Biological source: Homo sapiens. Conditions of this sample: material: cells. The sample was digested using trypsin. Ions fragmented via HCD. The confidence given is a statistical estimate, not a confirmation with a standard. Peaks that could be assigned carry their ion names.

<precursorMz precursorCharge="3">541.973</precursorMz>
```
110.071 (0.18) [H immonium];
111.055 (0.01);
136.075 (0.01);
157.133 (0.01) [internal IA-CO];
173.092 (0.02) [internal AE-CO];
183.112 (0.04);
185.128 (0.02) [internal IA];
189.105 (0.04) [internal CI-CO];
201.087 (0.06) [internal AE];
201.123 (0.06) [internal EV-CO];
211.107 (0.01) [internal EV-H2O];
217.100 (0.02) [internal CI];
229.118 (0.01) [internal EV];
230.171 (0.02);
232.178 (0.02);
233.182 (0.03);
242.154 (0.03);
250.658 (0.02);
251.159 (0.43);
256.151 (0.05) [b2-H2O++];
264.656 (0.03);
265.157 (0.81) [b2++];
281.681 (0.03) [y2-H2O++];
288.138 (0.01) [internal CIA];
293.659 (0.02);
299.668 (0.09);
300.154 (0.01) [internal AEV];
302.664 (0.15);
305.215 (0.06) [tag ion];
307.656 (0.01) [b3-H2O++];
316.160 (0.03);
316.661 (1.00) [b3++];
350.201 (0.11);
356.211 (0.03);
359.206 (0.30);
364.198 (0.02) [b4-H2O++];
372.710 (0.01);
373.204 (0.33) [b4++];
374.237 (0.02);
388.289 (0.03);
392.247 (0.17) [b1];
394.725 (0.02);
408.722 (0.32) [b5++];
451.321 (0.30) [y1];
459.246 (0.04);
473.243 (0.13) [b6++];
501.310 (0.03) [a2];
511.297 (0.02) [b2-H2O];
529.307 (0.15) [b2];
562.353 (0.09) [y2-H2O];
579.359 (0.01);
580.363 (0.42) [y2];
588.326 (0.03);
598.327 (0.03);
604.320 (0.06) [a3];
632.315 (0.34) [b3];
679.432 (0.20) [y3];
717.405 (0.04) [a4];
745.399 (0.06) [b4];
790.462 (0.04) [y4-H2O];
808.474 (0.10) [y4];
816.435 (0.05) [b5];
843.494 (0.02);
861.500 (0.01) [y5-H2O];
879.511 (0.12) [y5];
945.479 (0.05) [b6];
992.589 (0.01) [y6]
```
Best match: (+304.21)-SHCIAEVEK(+304.21) [0.99]
PTMs: a TMTpro tag on the N-terminus and a TMTpro tag on K9; Molecular formula: C58[13C]14H120N14[15N]4O21S; Monoisotopic mass: 1622.8947 Da; Share of listed intensity explained: 78%; Protein: Albumin (ALB, P02769); Organism: Bos taurus; Stretches of unproven order: none